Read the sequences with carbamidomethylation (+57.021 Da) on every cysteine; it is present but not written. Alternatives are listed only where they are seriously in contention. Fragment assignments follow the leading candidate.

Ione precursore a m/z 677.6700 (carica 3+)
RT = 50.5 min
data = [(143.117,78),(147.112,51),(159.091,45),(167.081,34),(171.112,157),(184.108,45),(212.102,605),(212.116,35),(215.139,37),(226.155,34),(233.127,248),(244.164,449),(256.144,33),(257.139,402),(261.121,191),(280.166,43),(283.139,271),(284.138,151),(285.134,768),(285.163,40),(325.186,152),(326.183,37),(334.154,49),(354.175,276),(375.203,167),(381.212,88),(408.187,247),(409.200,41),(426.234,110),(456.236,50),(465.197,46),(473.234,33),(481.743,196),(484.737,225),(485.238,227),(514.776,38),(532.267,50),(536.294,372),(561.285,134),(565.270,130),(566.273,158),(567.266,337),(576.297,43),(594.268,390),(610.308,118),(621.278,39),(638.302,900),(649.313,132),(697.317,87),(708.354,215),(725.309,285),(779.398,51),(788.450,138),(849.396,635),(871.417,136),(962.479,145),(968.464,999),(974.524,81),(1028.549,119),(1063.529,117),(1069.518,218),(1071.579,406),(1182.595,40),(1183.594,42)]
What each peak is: y1 147.11 | y2 244.16 | y3 375.20 | y4 561.29 | y5 708.35 | y6 871.42 | y7 968.46 | y7²⁺ 484.74 | y8 1069.52 | y9 1182.60 | b2 285.13 | b5 567.27 | b5²⁺ 284.14 | b6 638.30 | b8 849.40 | b9 962.48 | b9²⁺ 481.74 | b10 1063.53 | b10²⁺ 532.27 | y2-H2O 226.16 | b6-NH3 621.28 | b9-NH3²⁺ 473.23 | a2 257.14 | a6 610.31 | int. PN-CO 184.11 | int. PN 212.10 | int. LT 215.14 | int. PY-CO 233.13 | int. PY 261.12 | int. PGQ 283.14 | int. PNL 325.19 | int. FW 334.15 | int. PGQA 354.18 | int. PYF 408.19 | int. PNLT 426.23 | int. FWM 465.20 | int. PGQAPN 565.27 | int. PYFW 594.27 | int. PYFWM 725.31 | immonium W 159.09 | y7²⁺ isotope 485.24 | y9 isotope 1183.59
Suggested sequence: HFPGQAPNLTPYFWMPK (prob. 0.99)
Molecular formula: C99H135N23O22S
Mass error: +0.4 ppm
Cleavages seen: 12 of 16
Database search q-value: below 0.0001
Measured neutral mass: 2029.988 Da
Residues whose order the peaks leave open: H1-F2, P3-Q5, P7-N8

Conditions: Species: Nezara viridula. Salivary glands from four mature females dissected, crushed and sonicated in extraction buffer; reduced, alkylated, cleaned up with a 2D Clean-Up Kit, digested in solution with trypsin; LC-MS/MS on Q Exactive Plus, positive ion mode. Sample details: material: salivary glands; sex and stage: mature female; extract: soluble protein extract, trypsin digest. Enzyme: trypsin. Measurements were performed with Q Exactive Plus as the instrument.